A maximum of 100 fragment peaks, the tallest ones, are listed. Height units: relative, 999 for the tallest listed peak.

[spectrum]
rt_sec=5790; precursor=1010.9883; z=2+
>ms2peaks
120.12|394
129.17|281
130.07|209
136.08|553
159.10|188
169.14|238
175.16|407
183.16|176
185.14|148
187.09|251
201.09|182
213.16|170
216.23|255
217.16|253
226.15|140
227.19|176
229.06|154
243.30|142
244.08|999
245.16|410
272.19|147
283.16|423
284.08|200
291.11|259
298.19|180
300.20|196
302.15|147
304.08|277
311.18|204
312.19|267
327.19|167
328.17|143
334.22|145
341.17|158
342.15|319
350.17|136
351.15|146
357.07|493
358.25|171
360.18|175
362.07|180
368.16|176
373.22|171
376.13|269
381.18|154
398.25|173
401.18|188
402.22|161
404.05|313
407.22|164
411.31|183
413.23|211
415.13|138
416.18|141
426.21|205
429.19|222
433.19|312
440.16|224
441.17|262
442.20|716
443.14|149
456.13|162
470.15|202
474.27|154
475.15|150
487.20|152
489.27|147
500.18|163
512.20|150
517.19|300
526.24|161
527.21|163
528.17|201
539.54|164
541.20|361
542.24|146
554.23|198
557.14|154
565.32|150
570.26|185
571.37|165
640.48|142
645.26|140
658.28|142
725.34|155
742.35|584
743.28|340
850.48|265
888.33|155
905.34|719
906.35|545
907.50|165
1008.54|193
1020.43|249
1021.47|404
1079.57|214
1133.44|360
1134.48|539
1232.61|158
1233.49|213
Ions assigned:
175.16,y1 +R
304.08,y2 +E
433.19,y3 +E
645.26,y5 +LV
742.35,y6 +P
905.34,y7 +Y
1020.43,y8 +D
1133.44,y9 +L
1232.61,y10 +V
244.08,b2 +GW
357.07,b3 +L
888.33,b8
415.13,y3-18
725.34,y6-17
226.15,b2-18
470.15,b4-18
136.08,imm. Y
159.10,imm. W
358.25,b3+i
743.28,y6+i
Candidate: GWLMDDAVLDYPLVEER 99%
PTMs: none; Molecular formula: C91H137N21O29S; Monoisotopic mass: 2019.9612 Da; Error: +0.4 ppm; Intensity explained: 28%; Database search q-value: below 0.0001; Observed mass: 2019.962 Da; Residues the ladder does not order: G1-W2, M4-A7, L13-V14

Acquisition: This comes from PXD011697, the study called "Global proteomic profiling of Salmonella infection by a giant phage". Sample: Salmonella phage SPN3US. Sample details: material: cells; medium: M9CA medium with glucose. The digest was prepared with trypsin. The spectra were recorded on Orbitrap Fusion Lumos. Fragment tolerance: 0.5 m/z.